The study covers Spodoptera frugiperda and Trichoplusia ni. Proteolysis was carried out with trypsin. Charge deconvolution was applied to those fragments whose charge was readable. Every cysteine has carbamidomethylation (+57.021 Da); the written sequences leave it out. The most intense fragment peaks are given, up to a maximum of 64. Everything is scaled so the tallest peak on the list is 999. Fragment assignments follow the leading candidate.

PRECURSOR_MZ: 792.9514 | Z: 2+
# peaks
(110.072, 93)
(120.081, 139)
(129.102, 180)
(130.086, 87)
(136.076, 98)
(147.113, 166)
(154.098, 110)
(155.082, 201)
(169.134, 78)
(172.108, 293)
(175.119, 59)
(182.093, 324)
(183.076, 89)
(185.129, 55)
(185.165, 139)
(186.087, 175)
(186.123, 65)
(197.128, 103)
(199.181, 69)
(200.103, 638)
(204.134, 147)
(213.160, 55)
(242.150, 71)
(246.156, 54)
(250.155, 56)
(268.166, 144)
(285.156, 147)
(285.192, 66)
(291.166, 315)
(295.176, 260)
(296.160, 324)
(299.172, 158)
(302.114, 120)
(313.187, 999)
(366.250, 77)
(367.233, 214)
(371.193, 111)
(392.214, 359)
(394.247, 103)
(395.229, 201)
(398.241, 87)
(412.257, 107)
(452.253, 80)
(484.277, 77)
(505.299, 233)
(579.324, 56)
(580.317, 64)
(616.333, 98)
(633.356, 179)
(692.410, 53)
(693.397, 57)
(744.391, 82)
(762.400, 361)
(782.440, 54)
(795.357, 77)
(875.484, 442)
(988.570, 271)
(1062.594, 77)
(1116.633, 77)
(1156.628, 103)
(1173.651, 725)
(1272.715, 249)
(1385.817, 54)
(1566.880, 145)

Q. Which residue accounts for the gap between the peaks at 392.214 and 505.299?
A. The residue matching the gap of 113.085 is leucine or isoleucine (L/I), residue mass 113.084.

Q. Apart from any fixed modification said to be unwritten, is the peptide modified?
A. None to report.

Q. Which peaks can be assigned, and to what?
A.
* 147.113 = y1 +K
* 204.134 = y2 +G
* 291.166 = y3 +S
* 392.214 = y4 +T
* 505.299 = y5 +L
* 633.356 = y6 +Q
* 762.400 = y7 +E
* 875.484 = y8 +I
* 988.570 = y9 +I
* 1116.633 = y10 +Q
* 1173.651 = y11 +G
* 1272.715 = y12 +V
* 200.103 = b2 +QA
* 313.187 = b3 +L
* 412.257 = b4 +V
* 129.102 = y1-H2O
* 130.086 = y1-NH3
* 186.123 = y2-H2O
* 616.333 = y6-NH3
* 744.391 = y7-H2O
* 1156.628 = y11-NH3
* 182.093 = b2-H2O
* 183.076 = b2-NH3
* 295.176 = b3-H2O
* 296.160 = b3-NH3
* 394.247 = b4-H2O
* 395.229 = b4-NH3
* 452.253 = b5-NH3
* 579.324 = b6-H2O
* 692.410 = b7-H2O
* 1062.594 = b10-H2O
* 172.108 = a2
* 285.192 = a3
* 185.129 = AL internal
* 185.165 = LV-CO internal
* 186.087 = GQ internal
* 213.160 = LV internal
* 242.150 = QI internal
* 285.156 = VGQ internal
* 299.172 = GQI internal
* 371.193 = IEQ internal
* 398.241 = LVGQ internal
* 484.277 = QIIE internal

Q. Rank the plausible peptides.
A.
1) QALVGQIIEQLTSGK: 99%

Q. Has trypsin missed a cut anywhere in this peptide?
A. None present.

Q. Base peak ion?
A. It is b3 at m/z 313.187: the first 3 residues (QAL), charge 1+.

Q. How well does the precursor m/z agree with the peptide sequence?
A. Theoretical m/z = 792.9514, thus error = 0.0 ppm.